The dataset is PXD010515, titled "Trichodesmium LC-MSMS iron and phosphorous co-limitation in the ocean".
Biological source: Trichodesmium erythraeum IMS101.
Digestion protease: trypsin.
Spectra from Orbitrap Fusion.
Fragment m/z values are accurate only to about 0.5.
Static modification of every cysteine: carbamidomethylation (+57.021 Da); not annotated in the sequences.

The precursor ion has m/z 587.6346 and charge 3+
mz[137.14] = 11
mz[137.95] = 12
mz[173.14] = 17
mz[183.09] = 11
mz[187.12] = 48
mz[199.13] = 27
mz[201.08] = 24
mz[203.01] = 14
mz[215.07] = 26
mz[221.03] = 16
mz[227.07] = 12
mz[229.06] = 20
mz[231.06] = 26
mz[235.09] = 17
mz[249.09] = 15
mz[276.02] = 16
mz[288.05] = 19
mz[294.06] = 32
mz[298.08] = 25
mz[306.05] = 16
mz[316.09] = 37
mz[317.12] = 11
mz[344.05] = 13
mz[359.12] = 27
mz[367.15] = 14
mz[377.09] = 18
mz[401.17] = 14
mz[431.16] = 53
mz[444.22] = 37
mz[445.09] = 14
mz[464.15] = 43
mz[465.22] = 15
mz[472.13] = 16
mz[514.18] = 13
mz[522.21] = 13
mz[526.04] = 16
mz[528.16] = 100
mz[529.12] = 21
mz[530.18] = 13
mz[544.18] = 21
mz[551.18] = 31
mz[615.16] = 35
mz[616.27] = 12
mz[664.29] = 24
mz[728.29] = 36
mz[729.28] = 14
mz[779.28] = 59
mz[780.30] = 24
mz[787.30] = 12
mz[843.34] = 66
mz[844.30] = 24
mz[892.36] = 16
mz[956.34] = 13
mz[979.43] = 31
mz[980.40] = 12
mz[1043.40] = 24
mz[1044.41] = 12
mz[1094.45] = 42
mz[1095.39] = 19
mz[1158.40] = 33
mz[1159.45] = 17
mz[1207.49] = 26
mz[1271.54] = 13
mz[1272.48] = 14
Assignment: AGFTILDSLDLSPHM[Oxidation]K
Estimated confidence: 0.99
Alternative assignments: none found
Mods: oxidation on M15 | Calculated mass: 1759.8815 Da | Error: +0.3 ppm | Share of listed intensity explained: 40% | Protein: Methyltransferase type 11 (Tery_4388, Q10WJ7) | Protein positions: 209-224 | Organism: Trichodesmium erythraeum
Labelled peaks: 528.16 -> y4, 843.34 -> y7, 431.16 -> y3, 728.29 -> y6, 615.16 -> y5, 1158.40 -> y10, 294.06 -> y2, 359.12 -> b4-H2O, 1043.40 -> y9, 844.30 -> y7 13C, 529.12 -> y4 13C, 377.09 -> b4, 1159.45 -> y10 13C, 276.02 -> b3, 472.13 -> b5-H2O, 729.28 -> y6 13C, 1271.54 -> y11, 956.34 -> y8, 522.21 -> y9++, 616.27 -> y5 13C, 1044.41 -> y9 13C, 787.30 -> b8-H2O